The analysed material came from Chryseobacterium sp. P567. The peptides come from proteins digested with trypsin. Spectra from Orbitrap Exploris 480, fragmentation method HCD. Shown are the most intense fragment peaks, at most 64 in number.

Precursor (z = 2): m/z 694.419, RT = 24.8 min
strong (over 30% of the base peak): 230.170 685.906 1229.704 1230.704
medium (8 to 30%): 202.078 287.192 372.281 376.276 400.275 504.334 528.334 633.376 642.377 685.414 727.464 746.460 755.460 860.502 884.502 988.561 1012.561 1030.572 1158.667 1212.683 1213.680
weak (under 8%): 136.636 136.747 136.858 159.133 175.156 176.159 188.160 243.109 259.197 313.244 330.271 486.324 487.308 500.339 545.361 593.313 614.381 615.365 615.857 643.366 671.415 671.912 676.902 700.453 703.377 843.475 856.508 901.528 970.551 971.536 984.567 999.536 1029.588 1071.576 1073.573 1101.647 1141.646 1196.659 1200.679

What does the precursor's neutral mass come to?
The calculation (m/z − 1.00728) × 2 returns 1386.823 Da.

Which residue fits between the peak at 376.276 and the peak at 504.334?
The separation is 128.058, consistent with glutamine (Q) at residue mass 128.059.

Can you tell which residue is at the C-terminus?
Lysine, written K.

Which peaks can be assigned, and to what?
m/z 230.170: cleaved tag
m/z 685.906: parent-NH3++
m/z 504.334: y2
m/z 884.502: b6
m/z 642.377: b4
m/z 376.276: y1
m/z 400.275: b2
m/z 287.192: b1
m/z 633.376: y3
m/z 528.334: b3
m/z 372.281: a2
m/z 860.502: y5
m/z 988.561: y6
m/z 755.460: b5
m/z 1012.561: b7
m/z 746.460: y4
m/z 727.464: a5
m/z 685.414: parent-H2O++
m/z 971.536: y6-NH3
m/z 1101.647: y7
m/z 856.508: a6
m/z 500.339: a3
m/z 615.365: y3-H2O
m/z 614.381: a4
m/z 984.567: a7
m/z 259.197: a1
m/z 487.308: y2-NH3
m/z 843.475: y5-NH3
m/z 970.551: y6-H2O
m/z 486.324: y2-H2O
m/z 243.109: QN internal

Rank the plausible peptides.
  (tmt)-GIQNLEQK(tmt), probability 0.99

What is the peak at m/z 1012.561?
The signal at m/z 1012.561 corresponds to b7, namely the first 7 residues (GIQNLEQ), charge 1+.

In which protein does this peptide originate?
Uncharacterized protein (EG352_20440, A0A1Z3VX12, Chryseobacterium indologenes), residues 49 to 56; it is shared, with other genes numbering 1.

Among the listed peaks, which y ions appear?
y1, y2, y3, y4, y5, y6 and y7.